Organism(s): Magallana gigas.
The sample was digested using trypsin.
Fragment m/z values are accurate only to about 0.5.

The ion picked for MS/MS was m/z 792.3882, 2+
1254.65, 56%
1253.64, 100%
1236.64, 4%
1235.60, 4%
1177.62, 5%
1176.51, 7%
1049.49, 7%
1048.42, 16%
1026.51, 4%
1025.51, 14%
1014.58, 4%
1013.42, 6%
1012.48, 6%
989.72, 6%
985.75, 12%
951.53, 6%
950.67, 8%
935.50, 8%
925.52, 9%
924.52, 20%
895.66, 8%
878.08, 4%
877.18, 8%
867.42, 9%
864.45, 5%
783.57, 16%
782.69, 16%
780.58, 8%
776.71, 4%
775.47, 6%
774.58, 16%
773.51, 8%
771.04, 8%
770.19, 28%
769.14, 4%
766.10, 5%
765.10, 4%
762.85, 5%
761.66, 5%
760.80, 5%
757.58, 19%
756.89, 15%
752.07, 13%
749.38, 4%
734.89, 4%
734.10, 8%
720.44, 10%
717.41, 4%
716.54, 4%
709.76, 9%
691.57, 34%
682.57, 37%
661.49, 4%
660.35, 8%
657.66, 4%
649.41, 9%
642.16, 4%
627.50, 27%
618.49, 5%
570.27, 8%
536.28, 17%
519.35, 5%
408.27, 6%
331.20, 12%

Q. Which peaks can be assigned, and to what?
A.
mz,ion
408.27,y3 +FNK
536.28,y4 +Q
649.41,y5 +I
720.44,y6 +A
867.42,y7 +F
924.52,y8 +G
1025.51,y9 +T
1253.64,y11 +PM
627.50,y11 2+
691.57,y12 2+ +Q
756.89,y13 2+ +M
331.20,b3 +AMQ
660.35,b6 +PMT
717.41,b7 +G
864.45,b8 +F
935.50,b9 +A
1048.42,b10 +I
1176.51,b11 +Q
519.35,y4-NH3
1235.60,y11-H2O
1236.64,y11-NH3
682.57,y12-H2O 2+
661.49,b6 isotope
925.52,y8 isotope
1026.51,y9 isotope
1049.49,b10 isotope
1177.62,b11 isotope
1254.65,y11 isotope

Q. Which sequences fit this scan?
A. AMQPMTGFAIQFNK (99%)

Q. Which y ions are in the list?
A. y3, y4, y5, y6, y7, y8, y9, y11, y12 and y13.

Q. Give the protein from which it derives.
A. AP complex subunit beta (A0A8W8MUL7), residues 765 to 778; number of other genes with the same peptide: 3.

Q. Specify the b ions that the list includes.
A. b3, b6, b7, b8, b9, b10 and b11.